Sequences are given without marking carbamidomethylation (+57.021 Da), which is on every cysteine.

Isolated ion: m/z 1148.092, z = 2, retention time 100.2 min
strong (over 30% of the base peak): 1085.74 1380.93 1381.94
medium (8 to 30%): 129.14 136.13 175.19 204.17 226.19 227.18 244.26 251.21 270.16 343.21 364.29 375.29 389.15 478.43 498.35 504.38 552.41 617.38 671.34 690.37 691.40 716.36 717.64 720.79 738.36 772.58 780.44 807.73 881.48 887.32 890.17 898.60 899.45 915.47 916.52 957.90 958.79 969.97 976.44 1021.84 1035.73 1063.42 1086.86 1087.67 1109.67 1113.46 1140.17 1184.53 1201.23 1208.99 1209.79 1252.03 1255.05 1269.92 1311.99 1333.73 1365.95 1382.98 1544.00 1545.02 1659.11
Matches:
* SYLNCNYPVVQQLVLESLR | 99%
Share of listed intensity explained: 40%
Backbone bonds with an ion: 10 of 18
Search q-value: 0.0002
Fragment annotation: 136.13 imm(Y); 175.19 y1; 251.21 b2; 364.29 b3; 375.29 y3; 478.43 b4; 504.38 y4; 617.38 y5; 772.58 y13^2; 915.47 b7; 916.52 b7+i; 1085.74 y9; 1086.86 y9+i; 1380.93 y12; 1381.94 y12+i; 1544.00 y13; 1545.02 y13+i

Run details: This one is from Arabidopsis thaliana. The sample: material: seedlings; time: 10 days old. The proteins had been digested by trypsin. MS used: Orbitrap Fusion. Fragment masses are of low resolution, good to about 0.5 m/z.